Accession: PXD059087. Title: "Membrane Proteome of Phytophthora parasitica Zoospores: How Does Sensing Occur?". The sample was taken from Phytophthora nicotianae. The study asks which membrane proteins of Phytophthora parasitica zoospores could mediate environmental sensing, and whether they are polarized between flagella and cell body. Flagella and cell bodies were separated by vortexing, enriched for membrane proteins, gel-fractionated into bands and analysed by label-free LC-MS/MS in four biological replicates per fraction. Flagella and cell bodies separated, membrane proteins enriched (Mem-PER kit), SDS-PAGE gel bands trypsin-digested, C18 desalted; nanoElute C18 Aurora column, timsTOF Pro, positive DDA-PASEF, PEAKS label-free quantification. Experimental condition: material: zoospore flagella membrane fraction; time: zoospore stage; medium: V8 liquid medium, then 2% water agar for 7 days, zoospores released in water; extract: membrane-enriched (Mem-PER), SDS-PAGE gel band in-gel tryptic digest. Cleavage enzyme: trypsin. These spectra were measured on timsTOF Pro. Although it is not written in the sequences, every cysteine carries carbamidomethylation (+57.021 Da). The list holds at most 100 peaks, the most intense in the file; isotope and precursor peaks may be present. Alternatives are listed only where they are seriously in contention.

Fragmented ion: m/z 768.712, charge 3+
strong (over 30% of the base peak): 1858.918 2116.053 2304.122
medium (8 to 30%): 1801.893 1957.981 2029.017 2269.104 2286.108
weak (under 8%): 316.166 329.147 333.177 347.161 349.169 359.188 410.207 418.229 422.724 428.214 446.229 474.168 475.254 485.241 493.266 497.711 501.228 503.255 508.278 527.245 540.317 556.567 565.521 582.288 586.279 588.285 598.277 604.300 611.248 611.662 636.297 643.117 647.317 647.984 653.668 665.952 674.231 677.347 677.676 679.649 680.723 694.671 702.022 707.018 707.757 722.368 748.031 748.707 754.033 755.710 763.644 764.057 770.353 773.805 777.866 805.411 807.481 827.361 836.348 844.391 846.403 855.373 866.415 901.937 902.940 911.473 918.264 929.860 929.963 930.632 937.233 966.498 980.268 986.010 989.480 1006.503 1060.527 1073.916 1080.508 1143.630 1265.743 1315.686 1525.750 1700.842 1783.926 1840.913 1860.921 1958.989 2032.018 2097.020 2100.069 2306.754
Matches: {"STSAVGTEQQGDKPITIDEEAK": "strong, 90%"}
Modified residues: none; Monoisotopic mass: 2303.1129 Da; Explained intensity: 52%; Neutral mass: 2303.114 Da; Order not fixed by the main ion series: S1-T2, E8-Q9, G11-D12, P14-I15, T16-K22
Fragment annotation: b4-H2O 329.147, b4 347.161, b5-H2O 428.214, b5 446.229, a6 475.254, b6-H2O 485.241, b6 503.255, y9(2+) 508.278, b7-H2O 586.279, b7 604.300, b13-H2O(2+) 636.297, y13(2+) 722.368, y7 805.411, b9-NH3 844.391, y17(2+) 929.963, b10 989.480, y19-NH3(2+) 1006.503, y10 1143.630, y12 1315.686, y15 1700.842, y16 1801.893, y17-H2O 1840.913, y17 1858.918, y18 1957.981, y18 iso1 1958.989, y19 2029.017, y20 2116.053